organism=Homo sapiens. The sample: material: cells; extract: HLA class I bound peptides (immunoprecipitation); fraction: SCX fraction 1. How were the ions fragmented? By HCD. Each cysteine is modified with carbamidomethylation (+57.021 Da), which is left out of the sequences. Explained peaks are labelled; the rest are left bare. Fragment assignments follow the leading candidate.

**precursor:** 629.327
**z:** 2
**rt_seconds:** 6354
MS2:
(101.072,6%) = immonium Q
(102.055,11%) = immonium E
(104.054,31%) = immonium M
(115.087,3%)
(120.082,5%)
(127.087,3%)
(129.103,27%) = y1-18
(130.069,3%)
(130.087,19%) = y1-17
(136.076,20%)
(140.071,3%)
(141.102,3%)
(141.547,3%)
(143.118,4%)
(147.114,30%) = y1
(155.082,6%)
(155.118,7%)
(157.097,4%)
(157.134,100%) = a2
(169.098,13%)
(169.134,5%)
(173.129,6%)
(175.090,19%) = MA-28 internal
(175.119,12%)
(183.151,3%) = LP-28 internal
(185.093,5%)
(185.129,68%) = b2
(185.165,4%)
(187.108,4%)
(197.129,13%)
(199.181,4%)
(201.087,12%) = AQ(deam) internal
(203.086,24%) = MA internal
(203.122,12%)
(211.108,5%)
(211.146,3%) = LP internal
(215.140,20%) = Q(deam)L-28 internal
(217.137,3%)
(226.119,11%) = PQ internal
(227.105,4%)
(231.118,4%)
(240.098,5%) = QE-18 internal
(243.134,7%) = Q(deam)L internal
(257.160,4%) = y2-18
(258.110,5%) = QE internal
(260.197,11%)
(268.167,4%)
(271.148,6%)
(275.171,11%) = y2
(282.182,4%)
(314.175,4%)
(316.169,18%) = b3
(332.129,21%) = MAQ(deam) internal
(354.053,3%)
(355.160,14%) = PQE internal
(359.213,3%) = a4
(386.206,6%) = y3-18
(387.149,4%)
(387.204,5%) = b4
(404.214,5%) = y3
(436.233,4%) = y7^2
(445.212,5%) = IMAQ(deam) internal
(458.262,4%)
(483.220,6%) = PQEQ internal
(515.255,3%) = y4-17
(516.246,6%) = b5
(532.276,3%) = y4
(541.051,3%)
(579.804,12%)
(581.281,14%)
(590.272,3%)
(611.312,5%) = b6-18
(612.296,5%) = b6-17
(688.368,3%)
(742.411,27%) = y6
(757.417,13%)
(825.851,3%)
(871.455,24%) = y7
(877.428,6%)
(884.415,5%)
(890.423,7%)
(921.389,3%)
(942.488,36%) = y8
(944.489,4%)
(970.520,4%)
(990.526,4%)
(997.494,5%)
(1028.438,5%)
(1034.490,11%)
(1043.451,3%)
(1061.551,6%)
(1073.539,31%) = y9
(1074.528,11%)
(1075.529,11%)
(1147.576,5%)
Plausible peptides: {"AIMAQ(deam)LPQEQK": 0.99}
Molecular formula: C54H92N14O18S | Intensity explained: 66% | Taxon: Homo sapiens | Measured neutral mass: 1256.639 Da | Residues the ladder does not order: A1-I2, L6-P7